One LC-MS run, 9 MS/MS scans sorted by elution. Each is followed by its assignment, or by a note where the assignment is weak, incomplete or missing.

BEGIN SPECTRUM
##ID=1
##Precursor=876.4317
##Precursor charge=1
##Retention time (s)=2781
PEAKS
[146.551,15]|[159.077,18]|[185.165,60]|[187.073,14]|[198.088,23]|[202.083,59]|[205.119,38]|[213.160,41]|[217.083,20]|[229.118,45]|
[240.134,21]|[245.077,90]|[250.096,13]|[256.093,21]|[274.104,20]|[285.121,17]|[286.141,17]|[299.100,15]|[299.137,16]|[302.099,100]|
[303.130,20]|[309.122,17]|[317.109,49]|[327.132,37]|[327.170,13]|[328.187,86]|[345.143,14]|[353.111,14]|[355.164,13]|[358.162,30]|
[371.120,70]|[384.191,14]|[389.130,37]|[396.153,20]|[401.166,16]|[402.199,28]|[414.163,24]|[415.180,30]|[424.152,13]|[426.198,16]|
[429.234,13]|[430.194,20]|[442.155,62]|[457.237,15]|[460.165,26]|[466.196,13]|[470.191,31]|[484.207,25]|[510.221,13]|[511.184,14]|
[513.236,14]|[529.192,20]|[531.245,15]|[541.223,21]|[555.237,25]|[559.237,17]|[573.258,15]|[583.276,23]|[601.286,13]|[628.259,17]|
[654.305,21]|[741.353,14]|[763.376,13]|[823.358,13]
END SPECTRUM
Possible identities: {"VLDEGSASV": "highly likely, 90%"}
Calculated mass: 875.4236 Da
Assignments:
mz,ion
185.165,a2
205.119,y2
213.160,b2
256.093,internal-EGS-H2O
274.104,internal-EGS
302.099,internal-DEG
303.130,internal-GSAS
328.187,b3
345.143,internal-EGSA
358.162,internal-LDE
389.130,internal-DEGS
402.199,y5-H2O
415.180,internal-LDEG
531.245,y6-H2O
583.276,b6-H2O
601.286,b6
654.305,b7-H2O

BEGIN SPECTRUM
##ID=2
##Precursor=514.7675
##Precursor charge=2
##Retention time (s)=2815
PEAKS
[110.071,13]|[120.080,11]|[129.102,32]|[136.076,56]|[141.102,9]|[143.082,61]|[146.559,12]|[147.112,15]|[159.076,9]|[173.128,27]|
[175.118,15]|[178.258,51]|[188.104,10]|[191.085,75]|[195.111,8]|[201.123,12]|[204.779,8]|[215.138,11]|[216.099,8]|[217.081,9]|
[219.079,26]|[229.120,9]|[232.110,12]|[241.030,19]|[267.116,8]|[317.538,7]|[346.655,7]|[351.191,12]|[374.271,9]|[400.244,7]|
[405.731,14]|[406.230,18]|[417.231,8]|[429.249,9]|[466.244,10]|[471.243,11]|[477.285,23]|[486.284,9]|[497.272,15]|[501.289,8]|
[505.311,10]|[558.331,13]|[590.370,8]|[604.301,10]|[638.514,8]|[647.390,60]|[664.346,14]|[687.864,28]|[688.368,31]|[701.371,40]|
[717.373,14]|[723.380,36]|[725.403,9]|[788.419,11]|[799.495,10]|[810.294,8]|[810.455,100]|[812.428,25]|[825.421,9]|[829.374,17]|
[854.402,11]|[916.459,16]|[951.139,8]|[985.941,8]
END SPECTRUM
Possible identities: {"SMYGICKVK": "almost certain, 99%"}
Calculated mass: 1027.5195 Da
Assignments:
mz,ion
129.102,y1-H2O
136.076,immonium Y
147.112,y1
191.085,a2
219.079,b2
374.271,y3
405.731,y7²⁺
471.243,y8²⁺
477.285,y4
590.370,y5
647.390,y6
810.455,y7

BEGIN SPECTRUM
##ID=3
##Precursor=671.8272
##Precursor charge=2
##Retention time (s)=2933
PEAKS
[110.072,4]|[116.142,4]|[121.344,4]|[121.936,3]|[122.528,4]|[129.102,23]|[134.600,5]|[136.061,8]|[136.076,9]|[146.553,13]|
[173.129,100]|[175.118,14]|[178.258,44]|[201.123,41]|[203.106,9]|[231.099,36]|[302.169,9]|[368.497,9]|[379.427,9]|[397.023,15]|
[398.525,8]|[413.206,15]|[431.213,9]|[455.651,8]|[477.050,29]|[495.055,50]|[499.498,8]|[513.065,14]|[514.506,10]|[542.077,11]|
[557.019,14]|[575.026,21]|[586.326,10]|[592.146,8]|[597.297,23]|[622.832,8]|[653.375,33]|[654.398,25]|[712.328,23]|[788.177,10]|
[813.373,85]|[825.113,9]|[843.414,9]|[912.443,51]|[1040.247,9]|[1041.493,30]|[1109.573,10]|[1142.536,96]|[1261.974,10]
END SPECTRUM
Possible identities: {"TVTEVTDYTTGR": "almost certain, 99%"}
Calculated mass: 1341.6412 Da
Assignments:
mz,ion
136.076,immonium Y
173.129,a2
175.118,y1
201.123,b2
231.099,internal-TE
302.169,b3
413.206,b4-H2O
431.213,b4
597.297,y5
712.328,y6
813.373,y7
912.443,y8
1041.493,y9
1142.536,y10

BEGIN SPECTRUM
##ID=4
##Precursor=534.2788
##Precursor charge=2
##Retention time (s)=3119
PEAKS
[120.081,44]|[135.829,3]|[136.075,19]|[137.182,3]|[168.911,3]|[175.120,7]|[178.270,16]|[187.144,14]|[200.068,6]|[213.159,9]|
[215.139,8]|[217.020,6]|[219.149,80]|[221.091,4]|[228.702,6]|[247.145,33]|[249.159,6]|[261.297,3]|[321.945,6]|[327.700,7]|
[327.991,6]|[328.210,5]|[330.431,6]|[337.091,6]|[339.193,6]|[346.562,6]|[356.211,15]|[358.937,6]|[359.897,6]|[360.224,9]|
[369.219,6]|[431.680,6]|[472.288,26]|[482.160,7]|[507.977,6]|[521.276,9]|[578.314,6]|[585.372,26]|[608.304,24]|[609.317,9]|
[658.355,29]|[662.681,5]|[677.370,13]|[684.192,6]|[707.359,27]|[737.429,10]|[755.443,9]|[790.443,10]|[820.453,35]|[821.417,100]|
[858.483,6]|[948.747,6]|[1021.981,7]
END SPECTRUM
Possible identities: none found

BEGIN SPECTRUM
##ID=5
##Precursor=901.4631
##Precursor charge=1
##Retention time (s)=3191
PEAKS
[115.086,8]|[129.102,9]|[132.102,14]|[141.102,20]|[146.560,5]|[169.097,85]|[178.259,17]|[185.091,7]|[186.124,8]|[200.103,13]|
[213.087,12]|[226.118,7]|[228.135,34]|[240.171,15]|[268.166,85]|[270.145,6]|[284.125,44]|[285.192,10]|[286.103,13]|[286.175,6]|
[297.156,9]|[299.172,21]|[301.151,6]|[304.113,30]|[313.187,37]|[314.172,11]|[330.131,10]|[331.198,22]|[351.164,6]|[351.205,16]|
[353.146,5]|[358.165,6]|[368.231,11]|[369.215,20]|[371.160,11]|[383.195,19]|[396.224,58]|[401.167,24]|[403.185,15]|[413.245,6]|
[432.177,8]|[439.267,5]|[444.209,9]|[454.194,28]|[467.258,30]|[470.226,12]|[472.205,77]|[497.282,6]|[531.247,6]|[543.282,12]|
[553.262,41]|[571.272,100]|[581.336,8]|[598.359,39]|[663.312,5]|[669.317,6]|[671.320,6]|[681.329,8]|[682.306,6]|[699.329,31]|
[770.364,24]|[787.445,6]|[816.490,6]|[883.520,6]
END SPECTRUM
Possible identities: {"TSDPAVQAI": "highly likely, 95%"}
Calculated mass: 900.4553 Da
Assignments:
mz,ion
132.102,y1
268.166,internal-PAV
284.125,internal-DPA
299.172,internal-AVQ
304.113,b3
313.187,y3-H2O
331.198,y3
383.195,internal-DPAV
396.224,internal-PAVQ
401.167,b4
413.245,y4-NH3
444.209,a5
454.194,b5-H2O
467.258,internal-PAVQA
472.205,b5
553.262,b6-H2O
571.272,b6
581.336,y6-NH3
598.359,y6
681.329,b7-H2O
682.306,b7-NH3
699.329,b7
770.364,b8

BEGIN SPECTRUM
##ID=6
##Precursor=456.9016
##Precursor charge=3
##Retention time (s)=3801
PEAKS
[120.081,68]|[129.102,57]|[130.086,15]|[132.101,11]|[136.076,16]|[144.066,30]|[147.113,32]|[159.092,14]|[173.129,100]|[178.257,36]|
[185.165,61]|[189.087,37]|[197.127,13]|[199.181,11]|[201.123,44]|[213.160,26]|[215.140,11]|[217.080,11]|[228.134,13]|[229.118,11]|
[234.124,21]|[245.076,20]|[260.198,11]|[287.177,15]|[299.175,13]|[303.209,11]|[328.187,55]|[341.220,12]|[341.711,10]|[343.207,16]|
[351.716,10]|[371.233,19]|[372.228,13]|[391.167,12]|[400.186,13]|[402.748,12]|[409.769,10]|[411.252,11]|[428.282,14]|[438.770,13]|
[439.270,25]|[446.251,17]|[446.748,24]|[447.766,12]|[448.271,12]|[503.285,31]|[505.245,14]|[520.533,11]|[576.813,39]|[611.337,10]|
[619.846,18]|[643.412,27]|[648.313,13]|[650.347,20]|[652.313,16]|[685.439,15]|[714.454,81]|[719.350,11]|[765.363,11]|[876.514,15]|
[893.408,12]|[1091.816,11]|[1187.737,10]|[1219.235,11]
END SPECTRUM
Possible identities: {"DTFRAGAFDQLK": "almost certain, 98%"}
Calculated mass: 1367.6834 Da
Assignments:
mz,ion
120.081,immonium F
129.102,y1-H2O
130.086,y1-NH3
147.113,y1
189.087,a2
217.080,b2
260.198,y2
371.233,y3-NH3
503.285,y4
576.813,y10²⁺
648.313,b6
650.347,y5
719.350,b7

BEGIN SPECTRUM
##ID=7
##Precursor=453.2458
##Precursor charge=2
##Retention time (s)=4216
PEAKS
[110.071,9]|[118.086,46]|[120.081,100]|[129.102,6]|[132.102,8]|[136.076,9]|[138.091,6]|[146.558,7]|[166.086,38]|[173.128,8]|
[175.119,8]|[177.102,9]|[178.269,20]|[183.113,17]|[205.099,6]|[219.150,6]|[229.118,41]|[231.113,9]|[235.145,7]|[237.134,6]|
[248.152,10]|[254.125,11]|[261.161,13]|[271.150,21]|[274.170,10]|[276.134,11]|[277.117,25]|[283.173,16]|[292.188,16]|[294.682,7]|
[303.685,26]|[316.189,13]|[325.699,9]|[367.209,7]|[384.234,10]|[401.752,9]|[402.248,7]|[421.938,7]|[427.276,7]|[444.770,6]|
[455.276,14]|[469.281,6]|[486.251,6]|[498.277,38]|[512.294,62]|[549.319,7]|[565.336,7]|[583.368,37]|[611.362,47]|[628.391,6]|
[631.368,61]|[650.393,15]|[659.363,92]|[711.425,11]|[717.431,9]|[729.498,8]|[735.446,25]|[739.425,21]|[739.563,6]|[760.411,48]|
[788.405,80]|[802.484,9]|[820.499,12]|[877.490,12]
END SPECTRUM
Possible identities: {"NRIAGFEV": "highly likely, 90%"}
Calculated mass: 904.4767 Da
Assignments:
mz,ion
118.086,y1
120.081,immonium F
229.118,y2-H2O
254.125,b2-NH3
271.150,b2
276.134,internal-AGF
367.209,b3-NH3
384.234,b3
427.276,a4
455.276,b4
512.294,b5
631.368,a6
659.363,b6
760.411,a7
788.405,b7

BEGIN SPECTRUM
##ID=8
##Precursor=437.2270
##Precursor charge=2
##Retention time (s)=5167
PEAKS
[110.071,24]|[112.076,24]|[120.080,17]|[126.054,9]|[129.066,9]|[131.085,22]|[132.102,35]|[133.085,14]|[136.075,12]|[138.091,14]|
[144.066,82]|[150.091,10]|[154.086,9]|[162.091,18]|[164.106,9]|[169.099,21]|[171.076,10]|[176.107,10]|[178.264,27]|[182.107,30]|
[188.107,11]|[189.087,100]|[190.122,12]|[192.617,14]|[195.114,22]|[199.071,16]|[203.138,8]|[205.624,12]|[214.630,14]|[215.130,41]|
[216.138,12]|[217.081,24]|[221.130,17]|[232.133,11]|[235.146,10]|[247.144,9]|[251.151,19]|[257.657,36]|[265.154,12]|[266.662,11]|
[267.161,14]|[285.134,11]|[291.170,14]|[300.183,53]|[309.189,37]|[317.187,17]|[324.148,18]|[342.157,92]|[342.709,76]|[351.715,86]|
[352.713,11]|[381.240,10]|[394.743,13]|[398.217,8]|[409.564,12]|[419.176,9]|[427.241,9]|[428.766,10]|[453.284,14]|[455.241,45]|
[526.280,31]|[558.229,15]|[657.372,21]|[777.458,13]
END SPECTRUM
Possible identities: {"DTGFHLAL": "highly likely, 85%"}
Calculated mass: 872.4392 Da
Assignments:
mz,ion
110.071,immonium H
120.080,immonium F
132.102,y1
189.087,a2
199.071,b2-H2O
203.138,y2
217.081,b2
453.284,y4
558.229,b5
657.372,y6

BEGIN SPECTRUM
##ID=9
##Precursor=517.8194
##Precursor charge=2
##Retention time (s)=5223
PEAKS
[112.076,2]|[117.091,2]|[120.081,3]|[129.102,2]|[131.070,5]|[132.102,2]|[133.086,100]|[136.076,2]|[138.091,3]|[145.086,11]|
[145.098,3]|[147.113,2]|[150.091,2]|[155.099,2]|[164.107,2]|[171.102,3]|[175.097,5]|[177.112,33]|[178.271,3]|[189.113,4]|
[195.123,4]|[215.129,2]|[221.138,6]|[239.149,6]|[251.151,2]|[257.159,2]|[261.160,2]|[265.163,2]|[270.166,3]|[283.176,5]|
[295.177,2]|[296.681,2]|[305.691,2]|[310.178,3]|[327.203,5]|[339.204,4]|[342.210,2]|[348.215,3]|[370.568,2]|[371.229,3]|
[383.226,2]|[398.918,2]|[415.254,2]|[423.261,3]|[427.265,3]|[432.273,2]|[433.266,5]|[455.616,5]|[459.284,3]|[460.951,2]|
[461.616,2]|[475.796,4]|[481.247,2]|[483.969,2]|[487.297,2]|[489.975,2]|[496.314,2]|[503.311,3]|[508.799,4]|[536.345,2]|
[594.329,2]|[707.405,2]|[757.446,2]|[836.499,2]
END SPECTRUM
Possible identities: no confident match

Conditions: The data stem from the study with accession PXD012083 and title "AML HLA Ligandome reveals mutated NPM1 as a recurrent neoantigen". The sample originates from Homo sapiens. Experimental condition: clinical group: acute myeloid leukemia; extract: HLA-bound peptides (immunoprecipitation). The peptides went into the measurement without being digested by a protease. Peptide fragmentation: HCD.